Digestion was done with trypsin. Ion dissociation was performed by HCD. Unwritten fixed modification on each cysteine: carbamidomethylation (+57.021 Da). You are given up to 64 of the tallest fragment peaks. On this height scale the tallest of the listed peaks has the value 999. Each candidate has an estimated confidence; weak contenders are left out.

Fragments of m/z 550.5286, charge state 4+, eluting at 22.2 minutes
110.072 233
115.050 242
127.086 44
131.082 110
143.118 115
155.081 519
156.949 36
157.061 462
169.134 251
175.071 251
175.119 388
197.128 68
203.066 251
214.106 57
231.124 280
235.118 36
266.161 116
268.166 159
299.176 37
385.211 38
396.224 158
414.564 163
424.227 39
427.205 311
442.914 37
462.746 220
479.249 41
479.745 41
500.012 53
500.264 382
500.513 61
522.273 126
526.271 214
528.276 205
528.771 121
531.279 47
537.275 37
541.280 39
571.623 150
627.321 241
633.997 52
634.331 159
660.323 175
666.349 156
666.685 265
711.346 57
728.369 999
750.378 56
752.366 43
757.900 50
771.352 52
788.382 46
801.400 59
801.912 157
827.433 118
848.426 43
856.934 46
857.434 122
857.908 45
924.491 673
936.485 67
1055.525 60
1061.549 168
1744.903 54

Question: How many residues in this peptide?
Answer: The peptide has 20 residues.

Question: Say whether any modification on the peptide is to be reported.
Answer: None to report.

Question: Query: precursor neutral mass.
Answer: 2198.085 Da, found by subtracting 1.00728 from the m/z and multiplying the difference by 4.

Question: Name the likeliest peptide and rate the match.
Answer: SDPGIQSTSHKHPVTTVHDR
Posterior probability: 0.99
Other contenders: nothing close

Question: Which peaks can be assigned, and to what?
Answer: Imm-H = 110.07, int. PG-CO = 127.09, int. PG = 155.08, int. PV-CO = 169.13, a2 = 175.07, y1 = 175.12, int. PV = 197.13, b2 = 203.07, y3 2+ = 214.11, int. HP = 235.12, int. HK = 266.16, int. PGI = 268.17, int. PGIQ = 396.22, y3 = 427.21, y8 2+ = 462.75, y18 4+ = 500.01, y9-H2O 2+ = 522.27, y4 = 526.27, y19 4+ = 528.77, y9 2+ = 531.28, y5 = 627.32, y17 3+ = 634.00, y18 3+ = 666.35, y18 3+ M+1 = 666.69, y6-NH3 = 711.35, y6 = 728.37, y13 2+ = 757.90, y7 = 827.43, y15-NH3 2+ = 856.93, y8 = 924.49, y9 = 1061.55